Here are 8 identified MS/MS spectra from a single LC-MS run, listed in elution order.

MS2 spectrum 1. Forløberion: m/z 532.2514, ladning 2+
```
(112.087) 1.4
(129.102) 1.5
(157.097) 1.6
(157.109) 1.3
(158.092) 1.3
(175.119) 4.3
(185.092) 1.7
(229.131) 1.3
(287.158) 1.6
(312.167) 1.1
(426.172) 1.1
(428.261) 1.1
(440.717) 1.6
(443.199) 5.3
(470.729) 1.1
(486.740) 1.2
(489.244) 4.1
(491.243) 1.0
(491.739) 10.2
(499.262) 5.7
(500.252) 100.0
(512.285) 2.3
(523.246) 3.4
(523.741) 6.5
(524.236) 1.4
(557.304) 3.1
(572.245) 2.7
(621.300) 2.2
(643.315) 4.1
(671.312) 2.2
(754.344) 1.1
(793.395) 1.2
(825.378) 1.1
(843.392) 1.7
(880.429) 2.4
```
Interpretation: RGNDEVM[Oxidation]AR [high, 99%]
Fragment assignments:
```
(112.087) 1.4 (R-17 immonium)
(129.102) 1.5 (?)
(157.097) 1.6 (?)
(157.109) 1.3 (y1-18)
(158.092) 1.3 (y1-17)
(175.119) 4.3 (y1)
(185.092) 1.7 (?)
(229.131) 1.3 (y2-17)
(287.158) 1.6 (?)
(312.167) 1.1 (?)
(426.172) 1.1 (b4-17)
(428.261) 1.1 (y4-64)
(440.717) 1.6 (?)
(443.199) 5.3 (b4)
(470.729) 1.1 (?)
(486.740) 1.2 (?)
(489.244) 4.1 (?)
(491.243) 1.0 (?)
(491.739) 10.2 (?)
(499.262) 5.7 (?)
(500.252) 100.0 (parent-64^2)
(512.285) 2.3 (?)
(523.246) 3.4 (parent-18^2)
(523.741) 6.5 (parent-17^2)
(524.236) 1.4 (?)
(557.304) 3.1 (y5-64)
(572.245) 2.7 (b5)
(621.300) 2.2 (y5)
(643.315) 4.1 (a6)
(671.312) 2.2 (b6)
(754.344) 1.1 (b7-64)
(793.395) 1.2 (?)
(825.378) 1.1 (?)
(843.392) 1.7 (y8-64)
(880.429) 2.4 (?)
```

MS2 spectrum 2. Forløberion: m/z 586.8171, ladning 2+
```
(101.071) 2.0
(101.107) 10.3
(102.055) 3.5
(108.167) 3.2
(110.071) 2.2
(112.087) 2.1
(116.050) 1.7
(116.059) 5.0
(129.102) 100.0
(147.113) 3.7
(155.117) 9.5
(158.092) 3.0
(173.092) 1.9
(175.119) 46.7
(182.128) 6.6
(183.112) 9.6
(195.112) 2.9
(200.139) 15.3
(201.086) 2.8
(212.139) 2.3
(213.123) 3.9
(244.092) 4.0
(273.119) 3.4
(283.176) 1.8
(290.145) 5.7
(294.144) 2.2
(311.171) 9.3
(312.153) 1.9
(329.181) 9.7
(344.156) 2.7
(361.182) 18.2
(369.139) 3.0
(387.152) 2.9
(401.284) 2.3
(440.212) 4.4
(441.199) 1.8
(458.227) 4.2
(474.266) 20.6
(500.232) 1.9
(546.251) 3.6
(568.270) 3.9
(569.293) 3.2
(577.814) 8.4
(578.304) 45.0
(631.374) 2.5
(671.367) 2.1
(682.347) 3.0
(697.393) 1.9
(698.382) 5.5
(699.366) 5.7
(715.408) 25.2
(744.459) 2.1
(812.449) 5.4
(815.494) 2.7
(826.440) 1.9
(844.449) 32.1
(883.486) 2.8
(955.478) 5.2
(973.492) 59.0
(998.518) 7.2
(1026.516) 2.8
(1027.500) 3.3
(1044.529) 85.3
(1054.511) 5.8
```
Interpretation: KAEEQLLADR [high, 99%]
Fragment assignments:
```
(101.071) 2.0 (Q immonium)
(101.107) 10.3 (a1)
(102.055) 3.5 (E immonium)
(108.167) 3.2 (?)
(110.071) 2.2 (?)
(112.087) 2.1 (R-17 immonium)
(116.050) 1.7 (?)
(116.059) 5.0 (?)
(129.102) 100.0 (?)
(147.113) 3.7 (?)
(155.117) 9.5 (?)
(158.092) 3.0 (y1-17)
(173.092) 1.9 (internal AE-28)
(175.119) 46.7 (y1)
(182.128) 6.6 (b2-18)
(183.112) 9.6 (b2-17)
(195.112) 2.9 (?)
(200.139) 15.3 (b2)
(201.086) 2.8 (internal AE)
(212.139) 2.3 (?)
(213.123) 3.9 (?)
(244.092) 4.0 (?)
(273.119) 3.4 (y2-17)
(283.176) 1.8 (?)
(290.145) 5.7 (y2)
(294.144) 2.2 (?)
(311.171) 9.3 (b3-18)
(312.153) 1.9 (b3-17)
(329.181) 9.7 (b3)
(344.156) 2.7 (y3-17)
(361.182) 18.2 (y3)
(369.139) 3.0 (internal EEQ-18)
(387.152) 2.9 (internal EEQ)
(401.284) 2.3 (?)
(440.212) 4.4 (b4-18)
(441.199) 1.8 (b4-17)
(458.227) 4.2 (b4)
(474.266) 20.6 (y4)
(500.232) 1.9 (internal EEQL)
(546.251) 3.6 (?)
(568.270) 3.9 (b5-18)
(569.293) 3.2 (?)
(577.814) 8.4 (parent-18^2)
(578.304) 45.0 (parent-17^2)
(631.374) 2.5 (?)
(671.367) 2.1 (a6)
(682.347) 3.0 (?)
(697.393) 1.9 (y6-18)
(698.382) 5.5 (y6-17)
(699.366) 5.7 (b6)
(715.408) 25.2 (y6)
(744.459) 2.1 (?)
(812.449) 5.4 (b7)
(815.494) 2.7 (?)
(826.440) 1.9 (y7-18)
(844.449) 32.1 (y7)
(883.486) 2.8 (b8)
(955.478) 5.2 (y8-18)
(973.492) 59.0 (y8)
(998.518) 7.2 (b9)
(1026.516) 2.8 (y9-18)
(1027.500) 3.3 (y9-17)
(1044.529) 85.3 (y9)
(1054.511) 5.8 (?)
```

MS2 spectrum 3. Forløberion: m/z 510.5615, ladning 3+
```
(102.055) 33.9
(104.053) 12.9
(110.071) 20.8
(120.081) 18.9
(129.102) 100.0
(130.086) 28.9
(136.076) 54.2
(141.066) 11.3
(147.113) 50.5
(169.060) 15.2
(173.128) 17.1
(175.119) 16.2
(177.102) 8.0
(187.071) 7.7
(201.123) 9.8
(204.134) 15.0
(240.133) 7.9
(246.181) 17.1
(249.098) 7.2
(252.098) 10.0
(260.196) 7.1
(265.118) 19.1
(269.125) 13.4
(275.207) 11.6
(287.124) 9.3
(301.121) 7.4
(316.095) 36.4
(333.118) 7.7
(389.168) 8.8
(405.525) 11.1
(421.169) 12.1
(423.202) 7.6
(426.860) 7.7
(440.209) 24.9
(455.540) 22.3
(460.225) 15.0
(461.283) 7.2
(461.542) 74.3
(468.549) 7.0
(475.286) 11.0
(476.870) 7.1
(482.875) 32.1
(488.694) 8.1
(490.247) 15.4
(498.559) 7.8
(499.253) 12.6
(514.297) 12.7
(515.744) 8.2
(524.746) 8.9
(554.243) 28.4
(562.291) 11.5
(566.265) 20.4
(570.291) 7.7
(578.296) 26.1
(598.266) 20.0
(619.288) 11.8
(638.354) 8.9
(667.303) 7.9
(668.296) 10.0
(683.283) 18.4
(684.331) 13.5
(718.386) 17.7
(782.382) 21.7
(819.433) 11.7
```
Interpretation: KSPDAANYEMM[Oxidation]TR [fairly high, 95%]
Fragment assignments:
```
(102.055) 33.9 (E immonium)
(104.053) 12.9 (M immonium)
(110.071) 20.8 (?)
(120.081) 18.9 (?)
(129.102) 100.0 (?)
(130.086) 28.9 (?)
(136.076) 54.2 (Y immonium)
(141.066) 11.3 (?)
(147.113) 50.5 (?)
(169.060) 15.2 (?)
(173.128) 17.1 (?)
(175.119) 16.2 (y1)
(177.102) 8.0 (?)
(187.071) 7.7 (?)
(201.123) 9.8 (?)
(204.134) 15.0 (?)
(240.133) 7.9 (?)
(246.181) 17.1 (?)
(249.098) 7.2 (?)
(252.098) 10.0 (?)
(260.196) 7.1 (?)
(265.118) 19.1 (?)
(269.125) 13.4 (?)
(275.207) 11.6 (?)
(287.124) 9.3 (?)
(301.121) 7.4 (?)
(316.095) 36.4 (?)
(333.118) 7.7 (?)
(389.168) 8.8 (?)
(405.525) 11.1 (?)
(421.169) 12.1 (?)
(423.202) 7.6 (y3)
(426.860) 7.7 (?)
(440.209) 24.9 (?)
(455.540) 22.3 (?)
(460.225) 15.0 (?)
(461.283) 7.2 (?)
(461.542) 74.3 (?)
(468.549) 7.0 (?)
(475.286) 11.0 (?)
(476.870) 7.1 (?)
(482.875) 32.1 (?)
(488.694) 8.1 (?)
(490.247) 15.4 (y4-64)
(498.559) 7.8 (?)
(499.253) 12.6 (b5)
(514.297) 12.7 (?)
(515.744) 8.2 (?)
(524.746) 8.9 (?)
(554.243) 28.4 (y4)
(562.291) 11.5 (?)
(566.265) 20.4 (?)
(570.291) 7.7 (b6)
(578.296) 26.1 (?)
(598.266) 20.0 (?)
(619.288) 11.8 (y5-64)
(638.354) 8.9 (?)
(667.303) 7.9 (b7-17)
(668.296) 10.0 (?)
(683.283) 18.4 (y5)
(684.331) 13.5 (b7)
(718.386) 17.7 (?)
(782.382) 21.7 (?)
(819.433) 11.7 (?)
```

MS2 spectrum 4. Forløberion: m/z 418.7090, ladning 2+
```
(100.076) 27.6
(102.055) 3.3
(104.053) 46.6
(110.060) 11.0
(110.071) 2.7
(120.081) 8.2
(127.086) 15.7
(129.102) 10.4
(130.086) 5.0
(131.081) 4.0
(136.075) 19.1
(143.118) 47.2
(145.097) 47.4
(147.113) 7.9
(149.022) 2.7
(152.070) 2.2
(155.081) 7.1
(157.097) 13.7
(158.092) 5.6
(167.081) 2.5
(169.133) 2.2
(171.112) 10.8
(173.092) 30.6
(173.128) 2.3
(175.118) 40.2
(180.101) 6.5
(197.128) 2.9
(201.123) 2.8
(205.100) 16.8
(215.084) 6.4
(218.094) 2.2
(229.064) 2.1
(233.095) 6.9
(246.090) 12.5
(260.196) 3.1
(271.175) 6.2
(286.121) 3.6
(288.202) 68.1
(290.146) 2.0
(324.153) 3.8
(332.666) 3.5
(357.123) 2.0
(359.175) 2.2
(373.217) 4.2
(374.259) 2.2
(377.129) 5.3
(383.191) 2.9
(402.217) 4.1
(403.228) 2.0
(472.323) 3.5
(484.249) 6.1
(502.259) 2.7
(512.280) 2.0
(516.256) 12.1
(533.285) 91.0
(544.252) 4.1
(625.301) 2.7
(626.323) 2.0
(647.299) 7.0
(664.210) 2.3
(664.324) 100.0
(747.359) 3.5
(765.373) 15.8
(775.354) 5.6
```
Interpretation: ATMNMLR [high, 99%]
Fragment assignments:
```
(100.076) 27.6 (?)
(102.055) 3.3 (?)
(104.053) 46.6 (M immonium)
(110.060) 11.0 (?)
(110.071) 2.7 (?)
(120.081) 8.2 (?)
(127.086) 15.7 (?)
(129.102) 10.4 (?)
(130.086) 5.0 (?)
(131.081) 4.0 (?)
(136.075) 19.1 (?)
(143.118) 47.2 (?)
(145.097) 47.4 (a2)
(147.113) 7.9 (?)
(149.022) 2.7 (?)
(152.070) 2.2 (?)
(155.081) 7.1 (b2-18)
(157.097) 13.7 (?)
(158.092) 5.6 (y1-17)
(167.081) 2.5 (?)
(169.133) 2.2 (?)
(171.112) 10.8 (?)
(173.092) 30.6 (b2)
(173.128) 2.3 (?)
(175.118) 40.2 (y1)
(180.101) 6.5 (?)
(197.128) 2.9 (?)
(201.123) 2.8 (?)
(205.100) 16.8 (internal TM-28)
(215.084) 6.4 (internal TM-18)
(218.094) 2.2 (internal MN-28)
(229.064) 2.1 (?)
(233.095) 6.9 (internal TM)
(246.090) 12.5 (internal MN)
(260.196) 3.1 (?)
(271.175) 6.2 (y2-17)
(286.121) 3.6 (b3-18)
(288.202) 68.1 (y2)
(290.146) 2.0 (?)
(324.153) 3.8 (y5-17^2)
(332.666) 3.5 (y5^2)
(357.123) 2.0 (?)
(359.175) 2.2 (internal NML)
(373.217) 4.2 (?)
(374.259) 2.2 (?)
(377.129) 5.3 (internal MNM)
(383.191) 2.9 (y6^2)
(402.217) 4.1 (y3-17)
(403.228) 2.0 (?)
(472.323) 3.5 (?)
(484.249) 6.1 (?)
(502.259) 2.7 (?)
(512.280) 2.0 (?)
(516.256) 12.1 (y4-17)
(533.285) 91.0 (y4)
(544.252) 4.1 (?)
(625.301) 2.7 (?)
(626.323) 2.0 (?)
(647.299) 7.0 (y5-17)
(664.210) 2.3 (?)
(664.324) 100.0 (y5)
(747.359) 3.5 (y6-18)
(765.373) 15.8 (y6)
(775.354) 5.6 (?)
```

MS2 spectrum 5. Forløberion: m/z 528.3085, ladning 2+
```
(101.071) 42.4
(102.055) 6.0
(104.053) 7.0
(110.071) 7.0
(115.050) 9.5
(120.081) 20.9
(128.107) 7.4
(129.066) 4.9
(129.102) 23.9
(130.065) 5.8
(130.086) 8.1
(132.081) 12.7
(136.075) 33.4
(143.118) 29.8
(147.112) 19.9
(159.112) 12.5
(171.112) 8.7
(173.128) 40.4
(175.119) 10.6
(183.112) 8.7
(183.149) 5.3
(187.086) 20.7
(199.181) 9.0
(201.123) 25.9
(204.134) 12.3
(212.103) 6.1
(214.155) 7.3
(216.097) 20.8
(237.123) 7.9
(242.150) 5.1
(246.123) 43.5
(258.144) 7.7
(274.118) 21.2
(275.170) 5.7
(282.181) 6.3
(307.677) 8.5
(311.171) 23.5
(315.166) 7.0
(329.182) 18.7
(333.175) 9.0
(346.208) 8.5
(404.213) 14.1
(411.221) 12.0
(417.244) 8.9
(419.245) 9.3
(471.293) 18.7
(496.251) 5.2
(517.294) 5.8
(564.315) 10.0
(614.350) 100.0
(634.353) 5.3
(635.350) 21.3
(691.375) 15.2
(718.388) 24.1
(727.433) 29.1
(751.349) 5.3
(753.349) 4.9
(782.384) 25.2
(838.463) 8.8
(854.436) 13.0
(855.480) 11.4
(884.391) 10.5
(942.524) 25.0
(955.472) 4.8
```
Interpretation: ISQLPLAEGK [high, 99%]
Fragment assignments:
```
(101.071) 42.4 (Q immonium)
(102.055) 6.0 (E immonium)
(104.053) 7.0 (?)
(110.071) 7.0 (?)
(115.050) 9.5 (?)
(120.081) 20.9 (?)
(128.107) 7.4 (?)
(129.066) 4.9 (?)
(129.102) 23.9 (y1-18)
(130.065) 5.8 (?)
(130.086) 8.1 (y1-17)
(132.081) 12.7 (?)
(136.075) 33.4 (?)
(143.118) 29.8 (?)
(147.112) 19.9 (y1)
(159.112) 12.5 (?)
(171.112) 8.7 (?)
(173.128) 40.4 (a2)
(175.119) 10.6 (?)
(183.112) 8.7 (b2-18)
(183.149) 5.3 (?)
(187.086) 20.7 (?)
(199.181) 9.0 (?)
(201.123) 25.9 (b2)
(204.134) 12.3 (y2)
(212.103) 6.1 (?)
(214.155) 7.3 (?)
(216.097) 20.8 (?)
(237.123) 7.9 (?)
(242.150) 5.1 (?)
(246.123) 43.5 (?)
(258.144) 7.7 (?)
(274.118) 21.2 (?)
(275.170) 5.7 (?)
(282.181) 6.3 (internal PLA)
(307.677) 8.5 (y6^2)
(311.171) 23.5 (b3-18)
(315.166) 7.0 (y3-18)
(329.182) 18.7 (b3)
(333.175) 9.0 (y3)
(346.208) 8.5 (?)
(404.213) 14.1 (y4)
(411.221) 12.0 (internal PLAE)
(417.244) 8.9 (?)
(419.245) 9.3 (y8-18^2)
(471.293) 18.7 (?)
(496.251) 5.2 (?)
(517.294) 5.8 (y5)
(564.315) 10.0 (?)
(614.350) 100.0 (y6)
(634.353) 5.3 (?)
(635.350) 21.3 (?)
(691.375) 15.2 (?)
(718.388) 24.1 (?)
(727.433) 29.1 (y7)
(751.349) 5.3 (?)
(753.349) 4.9 (?)
(782.384) 25.2 (?)
(838.463) 8.8 (y8-17)
(854.436) 13.0 (?)
(855.480) 11.4 (?)
(884.391) 10.5 (?)
(942.524) 25.0 (y9)
(955.472) 4.8 (?)
```
Apparently also in the isolation window: SWM[Oxidation]AFAAQK (2+, m/z 528.25): b2 274.12, y2 275.17, y3 346.21, y4 417.24, y5 564.32, y6 635.35, y7 782.38

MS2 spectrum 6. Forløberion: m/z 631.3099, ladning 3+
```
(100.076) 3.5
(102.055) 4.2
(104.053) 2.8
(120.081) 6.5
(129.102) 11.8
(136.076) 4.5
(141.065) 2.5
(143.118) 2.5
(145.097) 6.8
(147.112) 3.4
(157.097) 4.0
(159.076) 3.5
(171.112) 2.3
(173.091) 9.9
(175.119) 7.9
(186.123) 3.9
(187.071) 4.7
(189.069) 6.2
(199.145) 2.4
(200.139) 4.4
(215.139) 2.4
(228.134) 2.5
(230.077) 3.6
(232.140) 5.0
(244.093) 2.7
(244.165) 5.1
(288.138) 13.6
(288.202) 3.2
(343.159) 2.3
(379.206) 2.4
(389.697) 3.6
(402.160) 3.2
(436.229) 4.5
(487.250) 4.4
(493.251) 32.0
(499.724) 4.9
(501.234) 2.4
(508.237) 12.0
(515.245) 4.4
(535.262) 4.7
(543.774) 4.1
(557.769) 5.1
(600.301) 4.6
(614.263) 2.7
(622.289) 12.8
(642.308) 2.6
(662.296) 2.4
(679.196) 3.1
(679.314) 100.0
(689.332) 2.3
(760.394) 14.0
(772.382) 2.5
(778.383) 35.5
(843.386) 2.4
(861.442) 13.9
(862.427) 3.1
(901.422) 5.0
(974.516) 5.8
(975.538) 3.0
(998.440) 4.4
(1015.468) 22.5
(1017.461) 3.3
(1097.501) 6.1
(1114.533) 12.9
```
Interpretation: ATDNLKEENVVGEGGFGR [high, 99%]
Fragment assignments:
```
(100.076) 3.5 (?)
(102.055) 4.2 (E immonium)
(104.053) 2.8 (?)
(120.081) 6.5 (F immonium)
(129.102) 11.8 (internal VG-28)
(136.076) 4.5 (?)
(141.065) 2.5 (?)
(143.118) 2.5 (?)
(145.097) 6.8 (a2)
(147.112) 3.4 (?)
(157.097) 4.0 (internal VG)
(159.076) 3.5 (internal GE-28)
(171.112) 2.3 (?)
(173.091) 9.9 (b2)
(175.119) 7.9 (y1)
(186.123) 3.9 (?)
(187.071) 4.7 (internal GE)
(189.069) 6.2 (?)
(199.145) 2.4 (internal VV)
(200.139) 4.4 (internal NL-28)
(215.139) 2.4 (?)
(228.134) 2.5 (internal NL)
(230.077) 3.6 (internal DN)
(232.140) 5.0 (y2)
(244.093) 2.7 (internal EN)
(244.165) 5.1 (?)
(288.138) 13.6 (?)
(288.202) 3.2 (?)
(343.159) 2.3 (internal DNL)
(379.206) 2.4 (y3)
(389.697) 3.6 (y8^2)
(402.160) 3.2 (b4)
(436.229) 4.5 (y4)
(487.250) 4.4 (y10-18^2)
(493.251) 32.0 (y5)
(499.724) 4.9 (b9-17^2)
(501.234) 2.4 (?)
(508.237) 12.0 (b9^2)
(515.245) 4.4 (b5)
(535.262) 4.7 (?)
(543.774) 4.1 (?)
(557.769) 5.1 (b10^2)
(600.301) 4.6 (?)
(614.263) 2.7 (?)
(622.289) 12.8 (y6)
(642.308) 2.6 (?)
(662.296) 2.4 (?)
(679.196) 3.1 (?)
(679.314) 100.0 (y7)
(689.332) 2.3 (y13^2)
(760.394) 14.0 (?)
(772.382) 2.5 (b7)
(778.383) 35.5 (y8)
(843.386) 2.4 (?)
(861.442) 13.9 (?)
(862.427) 3.1 (?)
(901.422) 5.0 (b8)
(974.516) 5.8 (?)
(975.538) 3.0 (?)
(998.440) 4.4 (b9-17)
(1015.468) 22.5 (b9)
(1017.461) 3.3 (?)
(1097.501) 6.1 (b10-17)
(1114.533) 12.9 (b10)
```

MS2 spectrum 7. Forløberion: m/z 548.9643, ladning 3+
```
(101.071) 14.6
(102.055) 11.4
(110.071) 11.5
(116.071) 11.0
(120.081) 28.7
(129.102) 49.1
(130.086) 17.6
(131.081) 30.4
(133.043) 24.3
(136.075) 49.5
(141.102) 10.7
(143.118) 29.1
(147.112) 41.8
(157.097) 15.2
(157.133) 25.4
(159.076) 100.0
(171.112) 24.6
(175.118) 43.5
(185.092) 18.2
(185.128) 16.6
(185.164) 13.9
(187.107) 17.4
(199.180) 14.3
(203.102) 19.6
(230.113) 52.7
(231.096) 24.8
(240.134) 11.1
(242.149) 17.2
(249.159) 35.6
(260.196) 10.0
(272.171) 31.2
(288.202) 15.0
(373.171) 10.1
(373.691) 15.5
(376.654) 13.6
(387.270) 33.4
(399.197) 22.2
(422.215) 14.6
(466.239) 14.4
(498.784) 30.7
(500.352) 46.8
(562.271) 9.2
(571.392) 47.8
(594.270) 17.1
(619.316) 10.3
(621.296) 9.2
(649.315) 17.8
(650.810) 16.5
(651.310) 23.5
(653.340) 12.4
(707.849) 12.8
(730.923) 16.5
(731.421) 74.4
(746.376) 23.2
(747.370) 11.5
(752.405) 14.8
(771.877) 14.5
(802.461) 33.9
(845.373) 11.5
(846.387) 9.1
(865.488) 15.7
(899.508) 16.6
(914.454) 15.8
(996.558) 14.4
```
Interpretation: LYKEDPPAC[Carbamidomethyl]AIVLR [high, 99%]
Fragment assignments:
```
(101.071) 14.6 (?)
(102.055) 11.4 (E immonium)
(110.071) 11.5 (?)
(116.071) 11.0 (?)
(120.081) 28.7 (?)
(129.102) 49.1 (?)
(130.086) 17.6 (?)
(131.081) 30.4 (?)
(133.043) 24.3 (C(cam) immonium)
(136.075) 49.5 (Y immonium)
(141.102) 10.7 (?)
(143.118) 29.1 (?)
(147.112) 41.8 (?)
(157.097) 15.2 (?)
(157.133) 25.4 (?)
(159.076) 100.0 (?)
(171.112) 24.6 (?)
(175.118) 43.5 (y1)
(185.092) 18.2 (?)
(185.128) 16.6 (?)
(185.164) 13.9 (?)
(187.107) 17.4 (?)
(199.180) 14.3 (?)
(203.102) 19.6 (?)
(230.113) 52.7 (?)
(231.096) 24.8 (?)
(240.134) 11.1 (?)
(242.149) 17.2 (?)
(249.159) 35.6 (a2)
(260.196) 10.0 (?)
(272.171) 31.2 (?)
(288.202) 15.0 (y2)
(373.171) 10.1 (internal KED)
(373.691) 15.5 (b6^2)
(376.654) 13.6 (?)
(387.270) 33.4 (y3)
(399.197) 22.2 (?)
(422.215) 14.6 (b7^2)
(466.239) 14.4 (?)
(498.784) 30.7 (y9^2)
(500.352) 46.8 (y4)
(562.271) 9.2 (?)
(571.392) 47.8 (y5)
(594.270) 17.1 (?)
(619.316) 10.3 (?)
(621.296) 9.2 (b11-17^2)
(649.315) 17.8 (b5)
(650.810) 16.5 (?)
(651.310) 23.5 (?)
(653.340) 12.4 (?)
(707.849) 12.8 (?)
(730.923) 16.5 (?)
(731.421) 74.4 (y6)
(746.376) 23.2 (b6)
(747.370) 11.5 (?)
(752.405) 14.8 (?)
(771.877) 14.5 (?)
(802.461) 33.9 (y7)
(845.373) 11.5 (?)
(846.387) 9.1 (?)
(865.488) 15.7 (?)
(899.508) 16.6 (y8)
(914.454) 15.8 (b8)
(996.558) 14.4 (y9)
```

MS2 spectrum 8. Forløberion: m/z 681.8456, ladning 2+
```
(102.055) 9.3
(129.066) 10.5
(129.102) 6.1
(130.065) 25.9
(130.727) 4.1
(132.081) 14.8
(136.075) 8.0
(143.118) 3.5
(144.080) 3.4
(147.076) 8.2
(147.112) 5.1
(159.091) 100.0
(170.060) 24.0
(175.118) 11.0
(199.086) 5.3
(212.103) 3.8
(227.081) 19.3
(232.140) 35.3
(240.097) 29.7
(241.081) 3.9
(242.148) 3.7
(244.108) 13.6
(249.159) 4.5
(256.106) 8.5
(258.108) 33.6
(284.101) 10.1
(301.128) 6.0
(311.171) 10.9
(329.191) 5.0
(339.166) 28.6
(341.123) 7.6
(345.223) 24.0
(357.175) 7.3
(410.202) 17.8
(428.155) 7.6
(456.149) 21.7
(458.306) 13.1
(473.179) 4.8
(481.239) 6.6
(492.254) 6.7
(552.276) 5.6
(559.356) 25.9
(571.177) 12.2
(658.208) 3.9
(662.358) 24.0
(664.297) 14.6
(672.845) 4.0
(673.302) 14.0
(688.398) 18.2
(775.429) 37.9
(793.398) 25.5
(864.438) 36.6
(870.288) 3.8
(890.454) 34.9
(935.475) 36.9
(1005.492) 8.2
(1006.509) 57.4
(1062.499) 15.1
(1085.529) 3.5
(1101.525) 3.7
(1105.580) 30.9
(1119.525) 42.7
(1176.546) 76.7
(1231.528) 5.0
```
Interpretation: EQVAAAMGIYGPR [high, 99%]
Fragment assignments:
```
(102.055) 9.3 (a1)
(129.066) 10.5 (?)
(129.102) 6.1 (?)
(130.065) 25.9 (?)
(130.727) 4.1 (?)
(132.081) 14.8 (?)
(136.075) 8.0 (Y immonium)
(143.118) 3.5 (?)
(144.080) 3.4 (?)
(147.076) 8.2 (?)
(147.112) 5.1 (?)
(159.091) 100.0 (?)
(170.060) 24.0 (?)
(175.118) 11.0 (y1)
(199.086) 5.3 (?)
(212.103) 3.8 (?)
(227.081) 19.3 (?)
(232.140) 35.3 (?)
(240.097) 29.7 (b2-18)
(241.081) 3.9 (b2-17)
(242.148) 3.7 (internal VAA)
(244.108) 13.6 (?)
(249.159) 4.5 (?)
(256.106) 8.5 (?)
(258.108) 33.6 (b2)
(284.101) 10.1 (?)
(301.128) 6.0 (?)
(311.171) 10.9 (?)
(329.191) 5.0 (y3)
(339.166) 28.6 (b3-18)
(341.123) 7.6 (?)
(345.223) 24.0 (?)
(357.175) 7.3 (b3)
(410.202) 17.8 (b4-18)
(428.155) 7.6 (?)
(456.149) 21.7 (?)
(458.306) 13.1 (?)
(473.179) 4.8 (?)
(481.239) 6.6 (b5-18)
(492.254) 6.7 (y4)
(552.276) 5.6 (b6-18)
(559.356) 25.9 (?)
(571.177) 12.2 (?)
(658.208) 3.9 (?)
(662.358) 24.0 (y6)
(664.297) 14.6 (?)
(672.845) 4.0 (parent-18^2)
(673.302) 14.0 (?)
(688.398) 18.2 (?)
(775.429) 37.9 (?)
(793.398) 25.5 (y7)
(864.438) 36.6 (y8)
(870.288) 3.8 (?)
(890.454) 34.9 (?)
(935.475) 36.9 (y9)
(1005.492) 8.2 (?)
(1006.509) 57.4 (y10)
(1062.499) 15.1 (?)
(1085.529) 3.5 (?)
(1101.525) 3.7 (?)
(1105.580) 30.9 (y11)
(1119.525) 42.7 (?)
(1176.546) 76.7 (?)
(1231.528) 5.0 (?)
```
Apparently also in the isolation window: WGGGDDSETLLGR (2+, m/z 681.82): y2 232.14, b2 244.11, b3 301.13, y3 345.22, y4 458.31, b5 473.18, y5 559.36, y6 688.40, y7 775.43, y8 890.45, y10 1062.50, y11 1119.53, y12 1176.55

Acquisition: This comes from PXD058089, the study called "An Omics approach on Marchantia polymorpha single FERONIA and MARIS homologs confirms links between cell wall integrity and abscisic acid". The sample originates from Marchantia polymorpha. Experimental condition: run type: fraction series; material: thallus with rhizoids; pooled conditions: Tak-1, Tak-2, Mpfer-1, Mpmri-1; extract: strong cation exchange fractionation; fraction: SCX fraction 7. Digestion enzyme: trypsin. Precursors were fragmented using HCD; instrument: Q Exactive Plus.